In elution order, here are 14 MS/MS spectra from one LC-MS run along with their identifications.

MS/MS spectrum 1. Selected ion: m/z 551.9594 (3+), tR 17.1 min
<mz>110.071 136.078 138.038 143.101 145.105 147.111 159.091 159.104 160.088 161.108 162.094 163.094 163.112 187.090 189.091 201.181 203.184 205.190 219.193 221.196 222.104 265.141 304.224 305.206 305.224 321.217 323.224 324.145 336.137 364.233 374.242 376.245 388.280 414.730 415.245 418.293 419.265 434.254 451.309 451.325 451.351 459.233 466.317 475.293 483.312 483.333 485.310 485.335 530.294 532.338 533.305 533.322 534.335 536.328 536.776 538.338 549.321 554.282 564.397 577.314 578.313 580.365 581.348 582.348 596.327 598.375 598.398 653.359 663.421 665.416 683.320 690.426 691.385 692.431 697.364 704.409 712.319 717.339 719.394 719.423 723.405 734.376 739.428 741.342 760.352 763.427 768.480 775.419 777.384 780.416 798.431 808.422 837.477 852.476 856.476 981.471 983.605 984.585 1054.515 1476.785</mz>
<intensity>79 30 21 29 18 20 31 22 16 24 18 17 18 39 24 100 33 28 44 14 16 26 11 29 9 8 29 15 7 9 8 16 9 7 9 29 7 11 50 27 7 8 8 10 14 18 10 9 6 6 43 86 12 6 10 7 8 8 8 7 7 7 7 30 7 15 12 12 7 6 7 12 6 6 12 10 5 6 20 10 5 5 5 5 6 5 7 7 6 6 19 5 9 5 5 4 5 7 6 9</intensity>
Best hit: [+304.2054]-LDWHTDMK[+304.2054]
Probability correct: 0.99
Share of listed intensity explained: 24%
Cleavages seen: 7 of 7
Precursor neutral mass: 1652.856 Da
Order not fixed by the main ion series: none
Explained peaks: 110.071: immonium H, 159.091: immonium W, 418.293: b1, 451.325: y1, 459.233: y5-H2O 2+, 533.322: b2, 534.335: b2 isotope, 536.776: b6 2+, 582.348: y2, 691.385: a3, 697.364: y3, 719.394: b3, 780.416: y4-H2O, 798.431: y4, 856.476: b4, 1054.515: b6-H2O

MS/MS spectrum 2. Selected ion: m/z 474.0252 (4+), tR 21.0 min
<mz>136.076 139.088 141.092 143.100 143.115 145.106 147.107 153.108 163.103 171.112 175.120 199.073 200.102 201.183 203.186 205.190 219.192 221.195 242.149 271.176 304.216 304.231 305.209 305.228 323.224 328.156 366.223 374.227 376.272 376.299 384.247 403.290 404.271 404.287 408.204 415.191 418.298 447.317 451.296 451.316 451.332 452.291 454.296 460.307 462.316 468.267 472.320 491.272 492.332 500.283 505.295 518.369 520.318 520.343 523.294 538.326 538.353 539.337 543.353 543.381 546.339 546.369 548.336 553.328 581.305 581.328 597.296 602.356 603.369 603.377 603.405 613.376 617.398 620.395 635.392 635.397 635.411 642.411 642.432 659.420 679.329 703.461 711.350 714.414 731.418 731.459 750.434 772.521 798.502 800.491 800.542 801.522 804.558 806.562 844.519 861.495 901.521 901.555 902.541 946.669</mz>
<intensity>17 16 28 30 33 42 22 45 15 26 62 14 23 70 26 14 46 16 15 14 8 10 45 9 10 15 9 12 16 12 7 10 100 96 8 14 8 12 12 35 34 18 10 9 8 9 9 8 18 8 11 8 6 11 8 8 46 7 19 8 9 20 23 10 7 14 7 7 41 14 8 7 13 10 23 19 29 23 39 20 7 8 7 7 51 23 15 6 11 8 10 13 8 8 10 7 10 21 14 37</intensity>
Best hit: [+304.2054]-VAQQLGLEDPSK[+304.2054]
Probability correct: 0.99
Share of listed intensity explained: 21%
Cleavages seen: 9 of 11
Precursor neutral mass: 1892.072 Da
Order not fixed by the main ion series: A2-Q3, L7-E8
Explained peaks: 305.209: tag ion, 376.299: a1, 404.287: b1, 447.317: a2, 451.316: y1, 520.343: y2-H2O, 538.353: y2, 603.377: b3, 617.398: y3-H2O, 635.397: y3, 714.414: b4-NH3, 731.418: b4, 750.434: y4, 844.519: b5, 901.555: b6

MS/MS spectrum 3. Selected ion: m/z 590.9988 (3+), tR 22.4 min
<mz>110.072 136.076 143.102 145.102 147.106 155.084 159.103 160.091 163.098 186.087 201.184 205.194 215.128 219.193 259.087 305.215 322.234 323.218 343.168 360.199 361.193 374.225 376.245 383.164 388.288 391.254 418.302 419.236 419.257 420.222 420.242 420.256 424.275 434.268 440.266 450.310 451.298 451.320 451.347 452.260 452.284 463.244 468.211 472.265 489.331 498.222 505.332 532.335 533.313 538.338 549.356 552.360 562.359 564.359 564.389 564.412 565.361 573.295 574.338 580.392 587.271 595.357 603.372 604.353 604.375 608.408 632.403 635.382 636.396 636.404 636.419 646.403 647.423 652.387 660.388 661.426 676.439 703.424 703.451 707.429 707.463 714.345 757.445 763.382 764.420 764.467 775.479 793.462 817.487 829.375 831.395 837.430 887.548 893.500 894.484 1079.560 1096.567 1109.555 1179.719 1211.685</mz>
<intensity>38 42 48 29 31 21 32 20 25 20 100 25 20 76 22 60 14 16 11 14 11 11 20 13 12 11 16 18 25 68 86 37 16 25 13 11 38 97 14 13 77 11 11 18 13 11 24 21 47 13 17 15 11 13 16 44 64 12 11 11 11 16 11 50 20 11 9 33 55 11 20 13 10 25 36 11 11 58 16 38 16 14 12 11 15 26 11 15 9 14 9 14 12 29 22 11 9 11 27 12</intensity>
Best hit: [+304.2054]-FLAAGEEGQIK[+304.2054]
Probability correct: 0.99
Share of listed intensity explained: 21%
Cleavages seen: 9 of 10
Precursor neutral mass: 1769.975 Da
Order not fixed by the main ion series: E7-G8
Explained peaks: 305.215: tag ion, 424.275: a1, 451.320: y1, 452.284: b1, 564.412: y2, 565.361: b2, 608.408: a3, 636.404: b3, 660.388: y10 2+, 707.429: b4, 764.467: b5, 893.500: b6, 1079.560: b8
Likely also present: [+304.2054]-DLIGIAETGSGK[+304.2054] (3+, m/z 590.33): 646.403: b3, 652.387: y4, 703.424: b4, 887.548: b6

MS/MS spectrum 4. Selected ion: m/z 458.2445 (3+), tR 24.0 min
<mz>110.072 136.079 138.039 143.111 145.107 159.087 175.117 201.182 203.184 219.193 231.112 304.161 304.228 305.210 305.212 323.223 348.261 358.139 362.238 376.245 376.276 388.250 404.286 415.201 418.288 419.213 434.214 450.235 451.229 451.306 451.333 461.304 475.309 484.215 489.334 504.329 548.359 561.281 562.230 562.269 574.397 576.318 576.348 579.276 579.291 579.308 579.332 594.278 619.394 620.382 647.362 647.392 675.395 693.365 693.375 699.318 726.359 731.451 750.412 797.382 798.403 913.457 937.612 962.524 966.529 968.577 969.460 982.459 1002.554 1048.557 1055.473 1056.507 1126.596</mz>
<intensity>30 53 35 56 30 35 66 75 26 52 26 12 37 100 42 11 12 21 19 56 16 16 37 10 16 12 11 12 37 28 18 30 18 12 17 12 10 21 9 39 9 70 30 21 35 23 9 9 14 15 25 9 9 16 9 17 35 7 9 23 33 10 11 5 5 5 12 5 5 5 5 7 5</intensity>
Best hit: [+304.2054]-VGDAFQFER
Probability correct: 0.99
Share of listed intensity explained: 30%
Cleavages seen: 8 of 8
Precursor neutral mass: 1371.712 Da
Order not fixed by the main ion series: none
Explained peaks: 175.117: y1, 304.161: y2, 305.212: tag ion, 376.276: a1, 404.286: b1, 434.214: y3-NH3, 451.229: y3, 461.304: b2, 561.281: y4-H2O, 562.269: y4-NH3, 576.318: b3, 579.291: y4, 647.362: b4, 726.359: y5, 797.382: y6, 969.460: y8

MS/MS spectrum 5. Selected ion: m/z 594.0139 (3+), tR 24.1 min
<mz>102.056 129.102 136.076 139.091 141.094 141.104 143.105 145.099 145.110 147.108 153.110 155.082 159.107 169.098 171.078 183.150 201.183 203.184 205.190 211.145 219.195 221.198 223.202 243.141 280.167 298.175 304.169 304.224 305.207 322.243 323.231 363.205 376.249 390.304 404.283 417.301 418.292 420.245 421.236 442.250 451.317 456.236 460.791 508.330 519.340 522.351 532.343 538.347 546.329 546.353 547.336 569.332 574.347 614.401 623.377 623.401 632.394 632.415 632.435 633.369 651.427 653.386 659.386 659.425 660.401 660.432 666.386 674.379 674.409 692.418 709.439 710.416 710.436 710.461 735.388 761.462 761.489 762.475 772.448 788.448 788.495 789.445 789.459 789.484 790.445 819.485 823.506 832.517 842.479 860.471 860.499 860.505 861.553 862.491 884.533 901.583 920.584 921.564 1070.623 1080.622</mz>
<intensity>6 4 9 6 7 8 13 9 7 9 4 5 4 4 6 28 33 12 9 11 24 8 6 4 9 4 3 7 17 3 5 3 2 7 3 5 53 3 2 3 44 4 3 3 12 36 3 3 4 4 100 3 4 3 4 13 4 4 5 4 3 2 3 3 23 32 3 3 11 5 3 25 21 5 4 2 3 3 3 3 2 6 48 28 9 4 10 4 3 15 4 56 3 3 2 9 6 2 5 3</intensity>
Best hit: [+304.2054]-IEIEAPLSTAK[+304.2054]
Probability correct: 0.99
Share of listed intensity explained: 55%
Cleavages seen: 10 of 10
Precursor neutral mass: 1779.020 Da
Order not fixed by the main ion series: none
Explained peaks: 102.056: immonium E, 141.104: int(AP-CO), 169.098: int(AP), 183.150: int(PL-CO), 211.145: int(PL), 280.167: int(PLS-H2O), 298.175: int(PLS), 305.207: tag ion, 390.304: a1, 418.292: b1, 451.317: y1, 460.791: y6 2+, 519.340: a2, 522.351: y2, 547.336: b2, 623.401: y3, 632.435: a3, 660.432: b3, 692.418: y4-H2O, 710.436: y4, 761.462: a4, 789.459: b4, 823.506: y5, 832.517: a5, 842.479: b5-H2O, 860.505: b5, 920.584: y6, 1070.623: b7

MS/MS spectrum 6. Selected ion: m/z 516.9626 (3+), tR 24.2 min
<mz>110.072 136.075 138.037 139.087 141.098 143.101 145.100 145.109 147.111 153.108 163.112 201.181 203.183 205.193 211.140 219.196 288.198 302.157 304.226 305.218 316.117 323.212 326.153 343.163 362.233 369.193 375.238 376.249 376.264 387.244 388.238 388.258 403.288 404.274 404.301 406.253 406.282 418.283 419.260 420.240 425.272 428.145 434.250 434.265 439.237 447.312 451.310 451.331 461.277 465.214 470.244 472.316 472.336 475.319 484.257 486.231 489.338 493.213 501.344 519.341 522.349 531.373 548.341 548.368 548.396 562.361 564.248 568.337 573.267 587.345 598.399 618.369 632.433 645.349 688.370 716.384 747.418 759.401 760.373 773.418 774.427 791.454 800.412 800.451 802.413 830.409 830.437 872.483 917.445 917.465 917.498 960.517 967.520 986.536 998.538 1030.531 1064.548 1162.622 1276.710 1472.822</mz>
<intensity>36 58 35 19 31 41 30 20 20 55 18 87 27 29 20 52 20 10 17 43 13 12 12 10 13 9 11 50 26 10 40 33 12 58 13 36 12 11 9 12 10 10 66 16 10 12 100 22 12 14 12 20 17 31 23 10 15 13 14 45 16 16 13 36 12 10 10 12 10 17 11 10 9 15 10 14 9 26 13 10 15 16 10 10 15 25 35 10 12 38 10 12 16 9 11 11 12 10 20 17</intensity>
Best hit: [+304.2054]-TIISGGEDAIIR
Probability correct: 0.90
Share of listed intensity explained: 13%
Cleavages seen: 9 of 11
Precursor neutral mass: 1547.866 Da
Order not fixed by the main ion series: A9-I10, I11-R12
Explained peaks: 288.198: y2, 406.253: b1, 472.316: y4, 501.344: b2-H2O, 519.341: b2, 587.345: y5, 632.433: b3, 716.384: y6, 773.418: y7, 830.437: y8, 917.465: y9, 1030.531: y10

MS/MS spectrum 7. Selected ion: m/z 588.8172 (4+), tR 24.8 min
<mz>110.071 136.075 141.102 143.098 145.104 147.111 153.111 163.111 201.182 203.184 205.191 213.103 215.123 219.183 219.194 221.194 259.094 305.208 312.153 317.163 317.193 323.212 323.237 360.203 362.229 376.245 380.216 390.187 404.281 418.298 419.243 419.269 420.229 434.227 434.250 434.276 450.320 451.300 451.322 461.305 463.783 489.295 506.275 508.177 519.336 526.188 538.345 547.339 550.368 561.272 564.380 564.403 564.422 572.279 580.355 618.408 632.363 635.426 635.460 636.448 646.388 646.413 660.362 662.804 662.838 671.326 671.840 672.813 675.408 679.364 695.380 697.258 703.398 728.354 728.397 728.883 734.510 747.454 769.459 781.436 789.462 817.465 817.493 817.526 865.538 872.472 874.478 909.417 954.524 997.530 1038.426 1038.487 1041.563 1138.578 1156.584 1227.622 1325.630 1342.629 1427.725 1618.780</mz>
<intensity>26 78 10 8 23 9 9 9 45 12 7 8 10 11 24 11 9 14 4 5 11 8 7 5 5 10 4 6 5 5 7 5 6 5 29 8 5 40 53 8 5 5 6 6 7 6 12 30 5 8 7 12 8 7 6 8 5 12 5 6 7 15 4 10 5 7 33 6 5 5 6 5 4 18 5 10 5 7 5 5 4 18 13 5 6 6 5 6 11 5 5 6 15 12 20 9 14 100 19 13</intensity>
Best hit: [+304.2054]-EIVGNHSDADIYVALK[+304.2054]
Probability correct: 0.99
Share of listed intensity explained: 47%
Cleavages seen: 14 of 15
Precursor neutral mass: 2351.240 Da
Order not fixed by the main ion series: G4-N5
Explained peaks: 110.071: immonium H, 136.075: immonium Y, 305.208: tag ion, 434.250: b1, 434.276: y1-NH3, 451.322: y1, 519.336: a2, 547.339: b2, 564.403: y2, 618.408: a3, 635.426: y3, 646.413: b3, 662.838: b10-H2O 2+, 671.840: b10 2+, 728.354: b11 2+, 734.510: y4, 817.465: b5, 954.524: b6, 1041.563: b7, 1138.578: b8-H2O, 1156.584: b8, 1227.622: b9, 1325.630: b10-NH3, 1342.629: b10, 1618.780: b12

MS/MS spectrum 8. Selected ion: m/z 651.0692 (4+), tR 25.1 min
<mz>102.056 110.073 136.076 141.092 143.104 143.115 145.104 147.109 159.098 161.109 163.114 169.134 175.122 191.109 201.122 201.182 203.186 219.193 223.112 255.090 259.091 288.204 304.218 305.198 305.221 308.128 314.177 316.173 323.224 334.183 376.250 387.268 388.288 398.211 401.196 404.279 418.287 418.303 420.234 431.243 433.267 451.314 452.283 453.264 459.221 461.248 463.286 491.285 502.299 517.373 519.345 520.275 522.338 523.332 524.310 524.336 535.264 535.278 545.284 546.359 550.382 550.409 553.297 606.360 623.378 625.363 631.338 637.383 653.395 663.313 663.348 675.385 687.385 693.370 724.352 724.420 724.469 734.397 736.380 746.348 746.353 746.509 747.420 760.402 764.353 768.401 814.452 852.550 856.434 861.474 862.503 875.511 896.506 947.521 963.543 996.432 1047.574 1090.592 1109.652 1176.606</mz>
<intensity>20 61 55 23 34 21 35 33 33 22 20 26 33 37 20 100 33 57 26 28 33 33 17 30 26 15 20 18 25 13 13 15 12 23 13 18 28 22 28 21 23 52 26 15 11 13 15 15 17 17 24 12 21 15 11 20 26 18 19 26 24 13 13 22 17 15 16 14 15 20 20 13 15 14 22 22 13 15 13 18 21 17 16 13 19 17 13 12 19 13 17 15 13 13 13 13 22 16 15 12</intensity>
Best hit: [+304.2054]-DDQTLQSYGLEADHTVHLVR
Probability correct: 0.99
Share of listed intensity explained: 21%
Cleavages seen: 12 of 19
Precursor neutral mass: 2600.248 Da
Order not fixed by the main ion series: L5-L10, A12-D13, L18-V19
Explained peaks: 102.056: immonium E, 110.073: immonium H, 136.076: immonium Y, 175.122: y1, 387.268: y3, 420.234: b1, 431.243: y7 2+, 524.336: y4, 535.264: b2, 606.360: y5-NH3, 623.378: y5, 663.313: b3, 724.469: y6, 736.380: a4, 746.353: b4-H2O, 764.353: b4, 861.474: y7, 1047.574: y9, 1176.606: y10

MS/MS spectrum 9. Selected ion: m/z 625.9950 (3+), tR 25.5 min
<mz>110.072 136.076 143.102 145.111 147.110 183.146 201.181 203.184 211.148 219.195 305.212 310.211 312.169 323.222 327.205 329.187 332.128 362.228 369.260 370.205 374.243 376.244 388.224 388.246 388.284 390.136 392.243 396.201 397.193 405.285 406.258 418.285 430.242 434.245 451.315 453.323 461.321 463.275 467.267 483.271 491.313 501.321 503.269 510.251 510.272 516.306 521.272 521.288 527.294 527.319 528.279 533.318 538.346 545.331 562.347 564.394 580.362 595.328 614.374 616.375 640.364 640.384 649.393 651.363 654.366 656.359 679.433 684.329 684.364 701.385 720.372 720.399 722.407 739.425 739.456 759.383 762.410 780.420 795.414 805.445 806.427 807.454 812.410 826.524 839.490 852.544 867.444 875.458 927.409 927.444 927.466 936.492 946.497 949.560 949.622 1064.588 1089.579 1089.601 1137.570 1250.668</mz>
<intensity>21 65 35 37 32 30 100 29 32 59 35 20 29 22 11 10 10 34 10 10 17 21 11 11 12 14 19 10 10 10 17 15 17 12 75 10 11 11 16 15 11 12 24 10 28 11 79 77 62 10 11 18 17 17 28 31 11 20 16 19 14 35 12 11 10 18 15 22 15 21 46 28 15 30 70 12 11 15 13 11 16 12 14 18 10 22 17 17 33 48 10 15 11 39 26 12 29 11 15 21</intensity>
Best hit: [+304.2054]-TDYQDPIVLPTGPR
Probability correct: 0.99
Share of listed intensity explained: 31%
Cleavages seen: 11 of 13
Precursor neutral mass: 1874.963 Da
Order not fixed by the main ion series: G12-R14
Explained peaks: 136.076: immonium Y, 305.212: tag ion, 310.211: int(PIV), 312.169: y3-NH3, 329.187: y3, 406.258: b1, 430.242: y4, 503.269: b2-H2O, 510.272: y5-NH3, 521.288: b2, 527.294: y5, 640.384: y6, 656.359: a3, 684.364: b3, 722.407: y7-NH3, 739.456: y7, 795.414: b4-NH3, 812.410: b4, 852.544: y8, 927.444: b5, 949.560: y9, 1064.588: y10, 1137.570: b7

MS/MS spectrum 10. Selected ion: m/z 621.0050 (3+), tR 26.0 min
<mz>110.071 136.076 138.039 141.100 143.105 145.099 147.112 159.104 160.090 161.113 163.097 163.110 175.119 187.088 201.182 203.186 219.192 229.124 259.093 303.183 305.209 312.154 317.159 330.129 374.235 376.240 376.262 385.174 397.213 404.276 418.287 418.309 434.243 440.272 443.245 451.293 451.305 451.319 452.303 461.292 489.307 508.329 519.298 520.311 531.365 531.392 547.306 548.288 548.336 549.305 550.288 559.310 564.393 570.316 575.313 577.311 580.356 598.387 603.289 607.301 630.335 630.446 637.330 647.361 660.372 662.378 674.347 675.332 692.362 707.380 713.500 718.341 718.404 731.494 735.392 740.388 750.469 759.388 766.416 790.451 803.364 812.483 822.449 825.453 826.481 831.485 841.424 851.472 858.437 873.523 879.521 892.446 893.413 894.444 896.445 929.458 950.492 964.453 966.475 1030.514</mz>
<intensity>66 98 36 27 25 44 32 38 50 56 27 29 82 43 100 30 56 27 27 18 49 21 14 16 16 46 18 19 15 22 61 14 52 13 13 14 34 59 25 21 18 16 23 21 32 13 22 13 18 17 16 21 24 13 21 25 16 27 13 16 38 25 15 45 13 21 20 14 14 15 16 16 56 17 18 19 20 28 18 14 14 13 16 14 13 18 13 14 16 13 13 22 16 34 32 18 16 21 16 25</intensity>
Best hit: [+304.2054]-EAAAALTAVEAQQQR
Probability correct: 0.99
Share of listed intensity explained: 19%
Cleavages seen: 11 of 14
Precursor neutral mass: 1859.993 Da
Order not fixed by the main ion series: none
Explained peaks: 175.119: y1, 303.183: y2, 305.209: tag ion, 434.243: b1, 548.336: a3, 559.310: y4, 630.335: y5, 647.361: b4, 718.404: b5, 759.388: y6, 831.485: b6, 841.424: y7-NH3, 858.437: y7, 929.458: y8, 1030.514: y9

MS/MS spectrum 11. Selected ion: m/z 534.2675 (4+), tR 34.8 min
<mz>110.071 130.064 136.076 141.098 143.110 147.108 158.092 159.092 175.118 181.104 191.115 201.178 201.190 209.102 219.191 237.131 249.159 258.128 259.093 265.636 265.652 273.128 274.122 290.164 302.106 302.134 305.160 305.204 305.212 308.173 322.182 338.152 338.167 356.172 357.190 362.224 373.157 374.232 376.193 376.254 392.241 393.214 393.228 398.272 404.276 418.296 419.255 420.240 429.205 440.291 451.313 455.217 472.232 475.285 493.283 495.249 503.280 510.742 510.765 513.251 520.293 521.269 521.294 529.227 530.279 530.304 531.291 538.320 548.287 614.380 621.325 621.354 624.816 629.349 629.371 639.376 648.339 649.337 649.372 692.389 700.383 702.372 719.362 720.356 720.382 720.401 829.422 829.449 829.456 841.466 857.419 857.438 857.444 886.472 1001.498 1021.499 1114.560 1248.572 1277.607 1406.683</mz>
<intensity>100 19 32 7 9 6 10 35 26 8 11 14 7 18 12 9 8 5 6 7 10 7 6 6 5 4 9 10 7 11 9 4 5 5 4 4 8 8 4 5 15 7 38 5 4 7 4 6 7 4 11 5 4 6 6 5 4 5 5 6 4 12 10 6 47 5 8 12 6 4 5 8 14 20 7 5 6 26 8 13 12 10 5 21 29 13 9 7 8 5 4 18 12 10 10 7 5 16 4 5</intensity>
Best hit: [+304.2054]-SEQAHYLDWAVHAFR
Probability correct: 0.99
Share of listed intensity explained: 60%
Cleavages seen: 14 of 14
Precursor neutral mass: 2133.041 Da
Order not fixed by the main ion series: none
Explained peaks: 110.071: immonium H, 136.076: immonium Y, 158.092: y1-NH3, 159.092: immonium W, 175.118: y1, 181.104: int(AH-CO), 209.102: int(AH), 237.131: int(VH), 265.652: y4 2+, 305.160: y2-NH3, 305.212: tag ion, 308.173: int(AVH), 322.182: y2, 356.172: int(HAF), 357.190: int(WAV), 376.193: y3-NH3, 392.241: b1, 393.228: y3, 429.205: b5 2+, 472.232: y11 3+, 493.283: a2, 503.280: b2-H2O, 510.765: b6 2+, 513.251: y4-NH3, 521.294: b2, 530.279: y4, 531.291: y4 isotope, 621.354: a3, 624.816: b8 2+, 629.349: y5, 649.337: b3, 692.389: a4, 700.383: y6, 702.372: b4-H2O, 720.382: b4, 829.449: a5, 857.444: b5, 886.472: y7, 1001.498: y8, 1114.560: y9, 1248.572: b8, 1277.607: y10

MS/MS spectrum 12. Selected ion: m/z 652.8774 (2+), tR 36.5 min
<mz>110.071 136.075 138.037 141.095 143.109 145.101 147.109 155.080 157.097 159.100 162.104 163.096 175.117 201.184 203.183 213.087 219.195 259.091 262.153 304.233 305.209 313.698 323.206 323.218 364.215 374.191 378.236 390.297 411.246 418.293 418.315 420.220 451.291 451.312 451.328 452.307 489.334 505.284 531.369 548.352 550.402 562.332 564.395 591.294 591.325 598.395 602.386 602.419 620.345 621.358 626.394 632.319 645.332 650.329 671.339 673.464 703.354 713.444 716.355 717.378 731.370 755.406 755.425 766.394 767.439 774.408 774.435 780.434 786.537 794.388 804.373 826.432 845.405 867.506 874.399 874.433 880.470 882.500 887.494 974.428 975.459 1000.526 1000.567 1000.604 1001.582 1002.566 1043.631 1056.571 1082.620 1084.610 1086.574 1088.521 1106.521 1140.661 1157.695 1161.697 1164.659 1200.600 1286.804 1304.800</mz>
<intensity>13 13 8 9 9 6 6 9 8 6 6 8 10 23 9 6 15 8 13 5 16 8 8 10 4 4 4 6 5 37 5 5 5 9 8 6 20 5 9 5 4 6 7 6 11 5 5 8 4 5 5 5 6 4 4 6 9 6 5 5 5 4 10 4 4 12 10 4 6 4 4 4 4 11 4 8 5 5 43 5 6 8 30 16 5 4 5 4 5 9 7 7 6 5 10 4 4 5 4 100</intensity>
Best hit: [+304.2054]-LLAALQESR
Probability correct: 0.99
Share of listed intensity explained: 21%
Cleavages seen: 7 of 8
Precursor neutral mass: 1303.740 Da
Order not fixed by the main ion series: Q6-E7
Explained peaks: 175.117: y1, 262.153: y2, 305.209: tag ion, 390.297: a1, 418.293: b1, 531.369: b2, 602.419: b3, 632.319: y5, 673.464: b4, 703.354: y6, 774.408: y7, 786.537: b5, 887.494: y8, 1043.631: b7

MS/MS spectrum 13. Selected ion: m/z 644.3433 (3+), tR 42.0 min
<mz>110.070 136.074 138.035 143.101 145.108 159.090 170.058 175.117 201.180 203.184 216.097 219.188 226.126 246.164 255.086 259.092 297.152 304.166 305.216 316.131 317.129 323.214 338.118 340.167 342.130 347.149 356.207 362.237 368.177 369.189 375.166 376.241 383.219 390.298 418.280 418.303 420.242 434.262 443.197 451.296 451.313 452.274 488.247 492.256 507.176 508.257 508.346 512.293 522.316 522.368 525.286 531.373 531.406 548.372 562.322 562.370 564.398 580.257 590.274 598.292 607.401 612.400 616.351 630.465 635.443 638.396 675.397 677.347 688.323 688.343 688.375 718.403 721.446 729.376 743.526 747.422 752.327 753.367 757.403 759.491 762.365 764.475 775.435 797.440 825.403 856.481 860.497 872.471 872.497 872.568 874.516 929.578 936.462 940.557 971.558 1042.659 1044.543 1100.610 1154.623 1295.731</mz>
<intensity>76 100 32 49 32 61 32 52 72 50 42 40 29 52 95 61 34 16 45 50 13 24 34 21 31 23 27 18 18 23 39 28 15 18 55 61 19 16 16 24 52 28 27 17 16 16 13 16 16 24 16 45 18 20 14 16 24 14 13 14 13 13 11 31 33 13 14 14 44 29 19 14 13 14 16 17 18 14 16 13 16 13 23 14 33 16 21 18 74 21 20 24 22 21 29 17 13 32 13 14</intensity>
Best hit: [+304.2054]-ILVIEGLHPM[+15.9949]FDAR
Probability correct: 0.99
Share of listed intensity explained: 19%
Cleavages seen: 11 of 13
Precursor neutral mass: 1930.008 Da
Order not fixed by the main ion series: P9-M10, F11-D12
Explained peaks: 110.070: immonium H, 175.117: y1, 246.164: y2, 390.298: a1, 418.303: b1, 508.257: y4, 531.373: b2, 630.465: b3, 688.343: y6-CH4SO, 743.526: b4, 752.327: y6, 757.403: y13 2+, 825.403: y7-CH4SO, 872.568: b5, 929.578: b6, 1042.659: b7

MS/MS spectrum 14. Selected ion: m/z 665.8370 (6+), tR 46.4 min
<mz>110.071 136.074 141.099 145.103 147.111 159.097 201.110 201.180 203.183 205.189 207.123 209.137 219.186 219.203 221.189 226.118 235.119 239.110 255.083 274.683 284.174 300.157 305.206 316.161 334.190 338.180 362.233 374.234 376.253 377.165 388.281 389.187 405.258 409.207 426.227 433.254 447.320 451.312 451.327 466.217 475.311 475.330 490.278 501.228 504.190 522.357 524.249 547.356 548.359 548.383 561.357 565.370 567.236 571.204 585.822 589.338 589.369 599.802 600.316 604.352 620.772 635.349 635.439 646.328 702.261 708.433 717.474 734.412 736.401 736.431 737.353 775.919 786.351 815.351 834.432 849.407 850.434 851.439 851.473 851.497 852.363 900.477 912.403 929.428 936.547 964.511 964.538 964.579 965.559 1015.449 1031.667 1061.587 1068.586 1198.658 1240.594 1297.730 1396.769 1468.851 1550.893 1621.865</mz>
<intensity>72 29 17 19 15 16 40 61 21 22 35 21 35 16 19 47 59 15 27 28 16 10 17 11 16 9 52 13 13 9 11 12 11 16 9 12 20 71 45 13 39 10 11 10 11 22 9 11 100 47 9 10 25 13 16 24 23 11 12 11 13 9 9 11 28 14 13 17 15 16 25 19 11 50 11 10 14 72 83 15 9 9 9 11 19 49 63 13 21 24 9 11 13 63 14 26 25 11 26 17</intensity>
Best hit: [+304.2054]-GINFDLPHVVATAPQYDGITHVGGDMFVSVPK[+304.2054]
Probability correct: 0.90
Share of listed intensity explained: 37%
Cleavages seen: 13 of 31
Precursor neutral mass: 3988.978 Da
Order not fixed by the main ion series: T12-V30
Explained peaks: 110.071: immonium H, 136.074: immonium Y, 274.683: y2 2+, 334.190: int(PHV), 338.180: int(THV), 362.233: b1, 389.187: int(PQY), 433.254: int(PHVV), 447.320: a2, 451.312: y1, 475.311: b2, 548.383: y2, 561.357: a3, 589.369: b3, 708.433: a4, 734.412: b11 2+, 736.431: b4, 775.919: b12-H2O 2+, 834.432: b5-NH3, 851.473: b5, 936.547: a6, 964.538: b6, 1061.587: b7, 1198.658: b8, 1297.730: b9, 1396.769: b10, 1550.893: b12-H2O, 1621.865: b13-H2O

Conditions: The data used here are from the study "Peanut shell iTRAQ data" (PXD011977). Species of origin: Arachis hypogaea. The protease here was trypsin. MS used: TripleTOF 5600.